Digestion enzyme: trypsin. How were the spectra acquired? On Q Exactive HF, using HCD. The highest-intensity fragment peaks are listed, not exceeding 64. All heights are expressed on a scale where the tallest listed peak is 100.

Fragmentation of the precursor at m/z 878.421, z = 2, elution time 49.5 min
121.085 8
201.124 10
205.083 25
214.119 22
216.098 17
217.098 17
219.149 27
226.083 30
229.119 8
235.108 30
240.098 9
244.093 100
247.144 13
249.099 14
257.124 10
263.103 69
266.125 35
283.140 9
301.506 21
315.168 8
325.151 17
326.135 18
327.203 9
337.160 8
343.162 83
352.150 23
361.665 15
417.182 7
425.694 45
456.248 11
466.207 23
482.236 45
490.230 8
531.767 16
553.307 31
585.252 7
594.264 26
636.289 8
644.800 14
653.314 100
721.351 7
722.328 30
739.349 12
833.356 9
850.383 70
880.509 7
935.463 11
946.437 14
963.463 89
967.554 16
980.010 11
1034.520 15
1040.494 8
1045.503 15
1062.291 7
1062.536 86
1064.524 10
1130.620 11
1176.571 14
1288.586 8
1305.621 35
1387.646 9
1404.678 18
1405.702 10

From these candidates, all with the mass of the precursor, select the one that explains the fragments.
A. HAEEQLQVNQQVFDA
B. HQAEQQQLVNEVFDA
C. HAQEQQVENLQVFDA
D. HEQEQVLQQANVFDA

Result: B, HQAEQQQLVNEVFDA.

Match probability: 0.99
Peak labels: int NE 244.093 | b11^2 653.314 | b8 963.463 | b9 1062.536 | int VNE 343.162 | b7 850.383 | int FD 263.103 | b8^2 482.236 | b7^2 425.694 | b11 1305.621 | b2 266.125 | int NE-H2O 226.083 | b6 722.328 | int FD-CO 235.108 | int VF-CO 219.149 | b5 594.264 | y2 205.083 | b4 466.207 | y3 352.150 | int VN 214.119 | b12 1404.678 | int NE-CO 216.098 | int VNE-H2O 325.151 | b9^2 531.767 | b9-NH3 1045.503 | y9 1034.520 | b8-NH3 946.437 | b10 1176.571 | b11-NH3^2 644.800 | b2-NH3 249.099 | int VF 247.144 | int LVNE 456.248 | int EV-CO 201.124 | int QQ 257.124 | b7-NH3 833.356 | b12-NH3 1387.646 | int LVN 327.203 | int NEVF 490.230 | b11-NH3 1288.586 | int EV 229.119 | b3 337.160 | b7-NH3^2 417.182